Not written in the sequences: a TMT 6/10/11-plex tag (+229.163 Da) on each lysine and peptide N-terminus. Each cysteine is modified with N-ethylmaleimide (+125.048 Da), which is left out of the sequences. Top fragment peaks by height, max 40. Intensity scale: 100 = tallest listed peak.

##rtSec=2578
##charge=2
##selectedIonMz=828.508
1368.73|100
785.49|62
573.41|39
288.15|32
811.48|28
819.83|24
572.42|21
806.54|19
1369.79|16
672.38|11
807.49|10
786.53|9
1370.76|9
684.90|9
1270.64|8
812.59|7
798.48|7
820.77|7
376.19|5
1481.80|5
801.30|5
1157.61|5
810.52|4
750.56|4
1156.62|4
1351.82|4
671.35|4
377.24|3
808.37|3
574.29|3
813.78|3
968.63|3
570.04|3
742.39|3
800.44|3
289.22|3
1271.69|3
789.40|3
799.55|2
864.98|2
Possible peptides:
1. RIAATILTSPDLR, probability 99%
Modifications: only the fixed ones
Calculated mass: 1654.9933 Da
Matched intensity: 40%
Source protein: Aspartate aminotransferase, mitochondrial (Got2, P05202)
Location: 325-337
Species: Mus musculus
Residues the ladder does not order: A3-T5, T8-S9, P10-D11
What each peak is: 1368.73 (b11+); 288.15 (y2+); 1369.79 (b11+ 13C); 684.90 (b11++); 1270.64 (y12+); 1481.80 (b12+); 801.30 (y7+); 1157.61 (y11+); 1156.62 (b9+); 1351.82 (b11-NH3+); 671.35 (y6-NH3+); 968.63 (b7+); 742.39 (b5+); 1271.69 (y12+ 13C)

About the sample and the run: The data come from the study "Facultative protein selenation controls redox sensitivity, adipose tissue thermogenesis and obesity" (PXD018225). The sample was obtained from Mus musculus. For digestion, trypsin was used. The instrument was LTQ Orbitrap Velos, and the fragmentation method was CID. Low-resolution MS/MS; allow 0.5 m/z on fragment masses.